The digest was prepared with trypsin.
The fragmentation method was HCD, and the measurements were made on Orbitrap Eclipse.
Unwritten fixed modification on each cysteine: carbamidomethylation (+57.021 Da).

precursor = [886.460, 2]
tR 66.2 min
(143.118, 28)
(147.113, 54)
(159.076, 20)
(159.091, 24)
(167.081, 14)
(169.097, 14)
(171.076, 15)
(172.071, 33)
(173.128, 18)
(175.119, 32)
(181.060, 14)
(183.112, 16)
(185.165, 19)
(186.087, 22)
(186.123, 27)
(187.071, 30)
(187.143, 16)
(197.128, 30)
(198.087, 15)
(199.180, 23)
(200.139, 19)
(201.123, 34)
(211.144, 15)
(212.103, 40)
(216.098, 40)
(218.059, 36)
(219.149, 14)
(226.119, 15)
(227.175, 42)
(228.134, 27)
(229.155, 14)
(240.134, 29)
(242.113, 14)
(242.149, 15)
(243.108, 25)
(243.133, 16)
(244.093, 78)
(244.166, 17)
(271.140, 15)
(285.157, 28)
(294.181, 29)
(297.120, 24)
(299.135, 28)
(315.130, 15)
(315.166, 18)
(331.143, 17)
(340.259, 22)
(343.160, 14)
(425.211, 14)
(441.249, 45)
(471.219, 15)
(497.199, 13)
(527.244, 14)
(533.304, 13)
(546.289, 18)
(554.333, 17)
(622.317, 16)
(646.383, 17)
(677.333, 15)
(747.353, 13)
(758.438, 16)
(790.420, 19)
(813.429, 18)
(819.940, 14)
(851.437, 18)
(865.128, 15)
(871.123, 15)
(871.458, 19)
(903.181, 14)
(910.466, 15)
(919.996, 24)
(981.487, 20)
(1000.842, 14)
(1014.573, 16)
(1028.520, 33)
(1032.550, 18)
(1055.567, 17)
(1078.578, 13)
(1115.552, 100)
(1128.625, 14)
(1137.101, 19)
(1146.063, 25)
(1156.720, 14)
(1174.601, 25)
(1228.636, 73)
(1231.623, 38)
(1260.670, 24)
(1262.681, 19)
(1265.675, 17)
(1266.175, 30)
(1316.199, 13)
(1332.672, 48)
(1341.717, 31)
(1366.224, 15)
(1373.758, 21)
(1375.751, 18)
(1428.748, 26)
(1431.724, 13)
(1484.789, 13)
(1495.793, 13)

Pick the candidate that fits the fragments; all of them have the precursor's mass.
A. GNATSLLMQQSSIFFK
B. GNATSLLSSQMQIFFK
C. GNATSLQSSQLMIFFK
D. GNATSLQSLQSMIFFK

Choose B, GNATSLLSSQMQIFFK.

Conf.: 0.99
Ion assignments: 147.113 is y1, 294.181 is y2, 441.249 is y3, 554.333 is y4, 813.429 is y6, 1028.520 is y8, 1115.552 is y9, 1228.636 is y10, 1341.717 is y11, 1428.748 is y12, 172.071 is b2, 243.108 is b3, 527.244 is b6-NH3